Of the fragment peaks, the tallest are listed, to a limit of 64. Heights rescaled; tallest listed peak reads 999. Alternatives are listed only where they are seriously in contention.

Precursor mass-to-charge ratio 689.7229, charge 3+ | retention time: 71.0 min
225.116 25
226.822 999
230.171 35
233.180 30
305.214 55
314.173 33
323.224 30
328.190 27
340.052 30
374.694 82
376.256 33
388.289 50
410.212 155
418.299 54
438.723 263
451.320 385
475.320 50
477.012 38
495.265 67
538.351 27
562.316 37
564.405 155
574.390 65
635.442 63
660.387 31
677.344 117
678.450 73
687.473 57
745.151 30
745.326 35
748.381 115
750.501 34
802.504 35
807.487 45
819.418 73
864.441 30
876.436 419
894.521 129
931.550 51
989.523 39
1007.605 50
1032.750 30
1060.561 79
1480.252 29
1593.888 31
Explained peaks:
451.32	y1
564.41	y2
678.45	y3
807.49	y4
894.52	y5
1007.61	y6
376.26	b1
562.32	b3
677.34	b4
748.38	b5
819.42	b6
876.44	b7
989.52	b8
1060.56	b9
305.21	whole tag
Potential peptides: {"[+304.2071]-AADDAAGLAISENLK[+304.2071]": 0.99}
Molecular formula: C77[13C]14H153N19[15N]4O30 | Calculated mass: 2066.1505 Da | Matched intensity: 42% | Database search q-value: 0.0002 | Precursor neutral mass: 2066.147 Da | Order not shown by the fragments: A2-D3

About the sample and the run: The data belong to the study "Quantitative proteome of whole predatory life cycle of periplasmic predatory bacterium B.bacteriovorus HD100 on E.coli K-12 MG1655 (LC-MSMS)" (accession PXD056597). Organism(s): Bdellovibrio bacteriovorus HD100. Sample details: strain: HD100 and K-12 MG1655; material: cell pellet; genotype: wild type; medium: Ca/HEPES buffer. Proteolytic enzyme: trypsin. The instrument in this experiment was Orbitrap Fusion Lumos.